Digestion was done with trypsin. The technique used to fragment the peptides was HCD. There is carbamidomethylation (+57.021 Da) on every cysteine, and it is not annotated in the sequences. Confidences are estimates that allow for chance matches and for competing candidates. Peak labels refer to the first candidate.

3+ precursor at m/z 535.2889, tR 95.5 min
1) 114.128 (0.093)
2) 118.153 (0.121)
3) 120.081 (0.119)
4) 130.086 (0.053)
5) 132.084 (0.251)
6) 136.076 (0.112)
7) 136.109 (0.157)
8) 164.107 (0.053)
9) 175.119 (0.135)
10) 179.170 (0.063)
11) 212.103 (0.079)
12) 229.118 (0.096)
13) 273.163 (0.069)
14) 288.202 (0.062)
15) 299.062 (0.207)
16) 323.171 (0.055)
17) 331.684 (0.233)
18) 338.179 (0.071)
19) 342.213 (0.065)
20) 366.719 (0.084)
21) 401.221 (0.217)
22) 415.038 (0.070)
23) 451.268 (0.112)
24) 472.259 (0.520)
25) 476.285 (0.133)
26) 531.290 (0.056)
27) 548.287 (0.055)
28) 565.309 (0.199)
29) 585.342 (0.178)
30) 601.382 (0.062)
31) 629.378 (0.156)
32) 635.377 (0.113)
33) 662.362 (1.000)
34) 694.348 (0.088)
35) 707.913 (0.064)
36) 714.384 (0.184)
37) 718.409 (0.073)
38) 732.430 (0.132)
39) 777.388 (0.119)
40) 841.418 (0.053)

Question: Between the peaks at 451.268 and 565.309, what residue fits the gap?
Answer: Taking the difference yields 114.041, in agreement with asparagine (N), residue mass 114.043.

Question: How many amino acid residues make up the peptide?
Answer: It contains 13 residues.

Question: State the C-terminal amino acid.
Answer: Arginine [R].

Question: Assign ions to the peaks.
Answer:
  175.119 y1 +R
  338.179 y2 +Y
  451.268 y3 +L
  565.309 y4 +N
  662.362 y5 +P
  331.684 y5++
  777.388 y6 +D
  548.287 y4-NH3
  323.171 y5-NH3++
  136.076 imm. Y

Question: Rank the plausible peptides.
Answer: MIRALELDPNLYR, 99%

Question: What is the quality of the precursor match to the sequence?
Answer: The mass error is -6.4 ppm, as the calculated m/z is 535.2923.